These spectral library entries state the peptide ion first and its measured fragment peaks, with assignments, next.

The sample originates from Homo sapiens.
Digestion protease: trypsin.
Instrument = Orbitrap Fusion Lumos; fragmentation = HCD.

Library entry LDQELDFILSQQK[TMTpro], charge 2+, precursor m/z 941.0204
149.486 11
149.496 13
149.501 9
149.506 14
149.511 20
149.516 22
149.521 38
149.526 28
149.531 58
149.537 100
149.542 71
149.547 30
149.552 41
149.558 28
149.562 21
149.568 18
149.572 9
149.577 13
149.582 9
149.587 12
149.592 9
178.408 63
258.108 14
357.176 13 b3
373.135 18 internal DQE
376.186 14 internal LDF
451.320 41 y1
469.192 14 b4-NH3
486.219 28 b4
579.379 31 y2
690.412 9 y3-NH3
707.437 19 y3
794.470 66 y4
861.398 10 b7
907.554 58 y5
1020.638 17 y6
1021.641 22 y6 M+1
1168.709 12
1282.734 9 y8
1283.736 18
Match confidence: 99%